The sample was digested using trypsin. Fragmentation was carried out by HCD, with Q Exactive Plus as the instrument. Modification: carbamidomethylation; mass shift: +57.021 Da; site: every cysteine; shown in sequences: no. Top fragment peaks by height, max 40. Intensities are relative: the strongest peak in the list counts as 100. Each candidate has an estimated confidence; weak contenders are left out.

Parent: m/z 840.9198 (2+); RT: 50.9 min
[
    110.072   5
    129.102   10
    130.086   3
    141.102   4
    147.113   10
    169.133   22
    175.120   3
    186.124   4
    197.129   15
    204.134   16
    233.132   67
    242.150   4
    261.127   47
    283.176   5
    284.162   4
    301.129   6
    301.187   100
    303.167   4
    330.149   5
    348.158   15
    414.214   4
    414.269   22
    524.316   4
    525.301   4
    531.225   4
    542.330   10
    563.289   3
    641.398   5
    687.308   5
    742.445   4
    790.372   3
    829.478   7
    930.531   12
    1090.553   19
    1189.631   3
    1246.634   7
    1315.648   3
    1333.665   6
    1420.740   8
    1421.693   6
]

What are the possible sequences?
M[+15.9949]LSSGVCTSTVQLPGK
Estimated probability: 99%
Could also be: none

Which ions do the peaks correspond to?
129.102 -> y1-H2O+, 130.086 -> y1-NH3+, 147.113 -> y1+, 186.124 -> y2-H2O+, 197.129 -> b2-CH4SO+, 204.134 -> y2+, 233.132 -> a2+, 242.150 -> internal QL, 261.127 -> b2+, 283.176 -> y3-H2O+, 284.162 -> y3-NH3+, 301.187 -> y3+, 330.149 -> b3-H2O+, 348.158 -> b3+, 414.269 -> y4+, 525.301 -> y5-NH3+, 542.330 -> y5+, 641.398 -> y6+, 687.308 -> b7-CH4SO+, 742.445 -> y7+, 829.478 -> y8+, 930.531 -> y9+, 1090.553 -> y10+, 1189.631 -> y11+, 1246.634 -> y12+, 1333.665 -> y13+

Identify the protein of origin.
Retinol dehydrogenase 11 (RDH11, Q8TC12), residues 27 to 42.

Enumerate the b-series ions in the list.
b2 and b3.

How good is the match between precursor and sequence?
The calculated m/z is 840.9184, so the error is +1.7 ppm.

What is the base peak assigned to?
That peak, m/z 301.187, is y3+: the last 3 residues (PGK), charge 1+.